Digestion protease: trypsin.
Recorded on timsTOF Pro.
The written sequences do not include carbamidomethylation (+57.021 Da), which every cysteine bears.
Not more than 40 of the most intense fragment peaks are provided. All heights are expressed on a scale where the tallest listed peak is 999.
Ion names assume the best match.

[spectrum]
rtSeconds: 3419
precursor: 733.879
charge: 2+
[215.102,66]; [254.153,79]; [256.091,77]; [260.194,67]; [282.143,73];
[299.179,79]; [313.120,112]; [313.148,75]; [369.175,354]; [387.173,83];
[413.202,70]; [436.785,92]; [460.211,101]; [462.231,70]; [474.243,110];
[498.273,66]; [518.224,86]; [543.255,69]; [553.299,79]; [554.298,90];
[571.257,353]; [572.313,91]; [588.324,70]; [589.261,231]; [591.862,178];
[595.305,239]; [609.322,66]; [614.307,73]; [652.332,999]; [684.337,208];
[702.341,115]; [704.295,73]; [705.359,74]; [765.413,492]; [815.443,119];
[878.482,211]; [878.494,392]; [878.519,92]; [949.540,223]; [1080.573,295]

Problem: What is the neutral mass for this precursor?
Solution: Neutral mass = 2 × (m/z − 1.00728) = 1465.743 Da.

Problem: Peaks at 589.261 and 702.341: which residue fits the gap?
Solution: Gap: 113.080 | Match: leucine or isoleucine (L/I) | Residue mass: 113.084

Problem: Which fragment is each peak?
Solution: 260.194 (y2); 595.305 (y5); 652.332 (y6); 765.413 (y7); 878.494 (y8); 949.540 (y9); 1080.573 (y10); 518.224 (b5); 589.261 (b6); 702.341 (b7); 815.443 (b8); 588.324 (y11-H2O(2+)); 256.091 (b3-H2O); 369.175 (b4-H2O); 571.257 (b6-H2O); 684.337 (b7-H2O)

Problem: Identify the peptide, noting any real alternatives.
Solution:
1) DASLMALLGGYDLK | high